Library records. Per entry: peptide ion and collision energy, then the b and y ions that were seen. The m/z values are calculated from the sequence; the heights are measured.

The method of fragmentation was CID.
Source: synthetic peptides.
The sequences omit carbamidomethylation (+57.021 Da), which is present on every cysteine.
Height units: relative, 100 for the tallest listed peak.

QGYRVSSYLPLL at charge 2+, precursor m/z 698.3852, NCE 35
1) 245.19; 2.0 = y2
2) 342.24; 57.0 = y3
3) 455.32; 14.0 = y4
4) 505.25; 1.0 = b4
5) 527.77; 7.0 = b9 2+
6) 576.30; 28.0 = b10 2+
7) 604.32; 2.0 = b5
8) 618.39; 9.0 = y5
9) 632.84; 33.0 = b11 2+
10) 691.35; 2.0 = b6
11) 778.38; 2.0 = b7
12) 792.45; 1.0 = y7
13) 941.45; 15.0 = b8
14) 1054.53; 100.0 = b9

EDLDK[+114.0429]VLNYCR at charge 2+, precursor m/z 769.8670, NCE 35
1) 335.15; 21.0 = y2
2) 358.16; 5.0 = b3
3) 407.70; 1.0 = b6 2+
4) 473.19; 3.0 = b4
5) 498.21; 51.0 = y3
6) 533.78; 15.0 = y7 2+
7) 591.29; 12.0 = y8 2+
8) 612.26; 100.0 = y4
9) 647.83; 26.0 = y9 2+
10) 682.81; 1.0 = b10 2+
11) 705.35; 6.0 = y10 2+
12) 715.33; 13.0 = b5
13) 725.34; 95.0 = y5
14) 814.39; 21.0 = b6
15) 824.41; 54.0 = y6
16) 927.48; 30.0 = b7
17) 1041.52; 11.0 = b8
18) 1066.55; 14.0 = y7
19) 1181.57; 7.0 = y8
20) 1204.58; 9.0 = b9
21) 1364.62; 5.0 = b10

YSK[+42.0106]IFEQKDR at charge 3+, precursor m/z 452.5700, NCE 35
1) 175.12; 9.0 = y1
2) 209.62; 8.0 = y3 2+
3) 251.10; 9.0 = b2
4) 273.65; 7.0 = y4 2+
5) 290.15; 4.0 = y2
6) 338.17; 5.0 = y5 2+
7) 341.18; 2.0 = b5 2+
8) 405.71; 2.0 = b6 2+
9) 411.71; 21.0 = y6 2+
10) 418.24; 4.0 = y3
11) 421.21; 6.0 = b3
12) 468.25; 23.0 = y7 2+
13) 534.29; 7.0 = b4
14) 546.30; 4.0 = y4
15) 553.30; 100.0 = y8 2+
16) 591.30; 6.0 = b9 2+
17) 596.82; 67.0 = y9 2+
18) 675.34; 5.0 = y5
19) 681.36; 3.0 = b5
20) 810.40; 1.0 = b6
21) 822.41; 2.0 = y6
22) 935.49; 1.0 = y7